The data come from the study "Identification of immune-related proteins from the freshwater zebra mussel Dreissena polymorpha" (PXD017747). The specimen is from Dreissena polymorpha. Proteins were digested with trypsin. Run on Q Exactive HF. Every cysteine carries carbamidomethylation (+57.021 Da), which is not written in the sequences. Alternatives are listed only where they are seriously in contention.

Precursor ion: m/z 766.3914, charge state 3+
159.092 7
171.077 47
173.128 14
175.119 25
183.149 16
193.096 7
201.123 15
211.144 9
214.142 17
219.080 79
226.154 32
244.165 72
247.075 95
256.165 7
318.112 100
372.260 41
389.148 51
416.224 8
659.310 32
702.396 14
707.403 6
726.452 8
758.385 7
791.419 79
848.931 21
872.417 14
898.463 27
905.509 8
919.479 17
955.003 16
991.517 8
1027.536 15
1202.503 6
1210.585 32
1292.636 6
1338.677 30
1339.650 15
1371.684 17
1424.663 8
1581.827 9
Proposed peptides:
  DMAAIVDPISYTDRYVDKPK	0.99
Modifications: none
Elemental formula: C102H161N25O33S
Matched intensity: 68%
Cleavages seen: 10 of 19
Protein: Uncharacterized protein (DPMN_035212, A0A9D4RMP5)
Position in protein: 775-794
Species: Dreissena polymorpha
Peaks accounted for:
173.128	int(IS-CO)
183.149	int(PI-CO)
201.123	int(IS)
211.144	int(PI)
219.080	a2
226.154	y2-H2O
244.165	y2
247.075	b2
256.165	int(AAI)
318.112	b3
372.260	y3
389.148	b4
791.419	y13^2+
848.931	y14^2+
898.463	y15^2+
905.509	y7
955.003	y16^2+
1371.684	y11
1581.827	y13